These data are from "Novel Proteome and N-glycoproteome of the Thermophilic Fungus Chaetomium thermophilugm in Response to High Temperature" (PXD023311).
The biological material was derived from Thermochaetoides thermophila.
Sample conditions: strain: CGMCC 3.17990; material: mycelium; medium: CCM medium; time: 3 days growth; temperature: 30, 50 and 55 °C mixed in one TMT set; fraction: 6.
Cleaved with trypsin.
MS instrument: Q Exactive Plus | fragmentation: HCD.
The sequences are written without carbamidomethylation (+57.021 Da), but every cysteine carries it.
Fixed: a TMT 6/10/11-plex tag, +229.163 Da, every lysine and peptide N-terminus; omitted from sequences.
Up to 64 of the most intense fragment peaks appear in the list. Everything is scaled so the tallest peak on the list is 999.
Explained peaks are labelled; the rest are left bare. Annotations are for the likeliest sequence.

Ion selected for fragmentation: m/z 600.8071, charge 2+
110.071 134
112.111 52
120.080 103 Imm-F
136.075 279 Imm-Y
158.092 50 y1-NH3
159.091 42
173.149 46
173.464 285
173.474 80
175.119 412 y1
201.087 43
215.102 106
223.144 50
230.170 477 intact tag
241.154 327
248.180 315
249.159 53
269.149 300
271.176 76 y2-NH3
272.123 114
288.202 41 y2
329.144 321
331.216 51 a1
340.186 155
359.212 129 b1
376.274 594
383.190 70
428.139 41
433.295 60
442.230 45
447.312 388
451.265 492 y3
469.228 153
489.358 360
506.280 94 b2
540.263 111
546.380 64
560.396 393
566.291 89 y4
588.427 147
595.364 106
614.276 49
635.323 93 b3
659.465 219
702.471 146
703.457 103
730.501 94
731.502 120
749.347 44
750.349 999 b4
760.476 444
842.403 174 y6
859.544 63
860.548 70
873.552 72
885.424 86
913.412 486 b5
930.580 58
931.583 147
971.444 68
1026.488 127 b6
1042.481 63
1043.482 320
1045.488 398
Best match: EFEDYIR (confidence 0.99)
Molecular formula: C52[13C]4H82N11[15N]O17
Calculated mass: 1199.6025 Da
Error: -2.4 ppm
Matched intensity: 36%
Bond coverage: 6 of 6
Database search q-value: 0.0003
Species: Chaetomium thermophilum
Order not shown by the fragments: none